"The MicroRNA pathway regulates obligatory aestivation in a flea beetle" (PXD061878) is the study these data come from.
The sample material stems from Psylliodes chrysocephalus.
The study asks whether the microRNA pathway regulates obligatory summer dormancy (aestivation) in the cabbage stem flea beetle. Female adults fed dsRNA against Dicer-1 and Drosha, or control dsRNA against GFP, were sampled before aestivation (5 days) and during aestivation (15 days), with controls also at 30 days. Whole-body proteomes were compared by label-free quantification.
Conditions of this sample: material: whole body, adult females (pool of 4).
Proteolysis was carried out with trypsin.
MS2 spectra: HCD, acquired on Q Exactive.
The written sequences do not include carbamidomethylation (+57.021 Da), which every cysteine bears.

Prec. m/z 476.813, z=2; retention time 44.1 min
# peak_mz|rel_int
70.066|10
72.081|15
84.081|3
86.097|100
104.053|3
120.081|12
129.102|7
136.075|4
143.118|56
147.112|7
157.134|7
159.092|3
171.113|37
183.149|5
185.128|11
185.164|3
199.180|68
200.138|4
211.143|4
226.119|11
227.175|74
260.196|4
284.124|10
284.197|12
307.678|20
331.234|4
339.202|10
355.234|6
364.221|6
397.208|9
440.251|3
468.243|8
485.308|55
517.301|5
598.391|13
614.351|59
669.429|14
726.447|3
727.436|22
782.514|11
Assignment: AVLAIPQIK 0.99
Theoretical neutral mass: 951.6117 Da; Intensity explained: 55%; Bonds covered: 6 of 8; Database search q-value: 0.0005; Species: Psylliodes chrysocephalus; Observed mass: 951.611 Da; Order taken from the database: A1-V2, P6-Q7
Peak assignments:
ion	m/z
Imm-L/I	86.097
a2	143.118
y4	485.308
b2	171.113
Imm-V	72.081
y6	669.429
y5	598.391
b3	284.197
PQ internal	226.119
y7	782.514
LA internal	185.128
IPQ internal	339.202
Imm-P	70.066
y1-H2O	129.102
y1	147.112
LA-CO internal	157.134
b4	355.234
IP-CO internal	183.149
y2	260.196
IP internal	211.143
Imm-K-NH3	84.081